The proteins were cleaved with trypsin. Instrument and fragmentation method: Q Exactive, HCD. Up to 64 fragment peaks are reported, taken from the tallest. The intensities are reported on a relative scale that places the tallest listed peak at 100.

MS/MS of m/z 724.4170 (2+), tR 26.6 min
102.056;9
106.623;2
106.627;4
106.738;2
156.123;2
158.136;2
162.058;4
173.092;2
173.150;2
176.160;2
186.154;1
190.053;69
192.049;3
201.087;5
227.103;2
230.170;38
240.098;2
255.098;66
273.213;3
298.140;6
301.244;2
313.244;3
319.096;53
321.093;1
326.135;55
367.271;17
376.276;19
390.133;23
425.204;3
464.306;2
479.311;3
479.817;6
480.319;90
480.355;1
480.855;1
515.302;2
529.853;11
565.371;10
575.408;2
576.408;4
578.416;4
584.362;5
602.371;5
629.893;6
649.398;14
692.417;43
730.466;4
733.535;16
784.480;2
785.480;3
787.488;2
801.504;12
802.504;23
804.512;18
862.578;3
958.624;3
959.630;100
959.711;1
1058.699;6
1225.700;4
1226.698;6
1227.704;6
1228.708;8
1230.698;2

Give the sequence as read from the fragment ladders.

The precursor at m/z 724.4170 with charge 2+ has a neutral mass of 1446.819 Da.

y series from the C-terminal end, starting value H2O + H+ (19.018):
y1 376.276: +357.258 = K(+229.16)
y2 733.535: +357.259 = K(+229.16)
y3 862.578: +129.043 = E
y4 959.630: +97.052 = P
y5 1058.699: +99.069 = V
Subtracting the last y ion from MH+: 389.13 = an unread stretch

b ladder (N-terminus first), start = proton (1.007):
b1 190.053: +189.046 = M(+15.99) with the terminal +42.01
b2 319.096: +129.043 = E
b3 390.133: +71.037 = A

The matched peptide is (ac)-M(ox)EAVPEK(tmt)K(tmt), calculated mass 1446.816 Da.

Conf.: 0.99
Interpreted peaks: 959.630 = y(4), 480.319 = y(4)++, 190.053 = b(1), 255.098 = b(2)-CH4SO, 326.135 = b(3)-CH4SO, 319.096 = b(2), 692.417 = precursor-CH4SO++, 230.170 = whole tag, 390.133 = b(3), 376.276 = y(1), 733.535 = y(2), 529.853 = y(5)++, 565.371 = y(6)++, 102.056 = Imm-E, 1058.699 = y(5), 629.893 = y(7)++, 201.087 = internal EA, 584.362 = internal PEK(tmt), 162.058 = a(1), 862.578 = y(3), 425.204 = b(4)-CH4SO, 227.103 = internal PE, 173.092 = internal EA-CO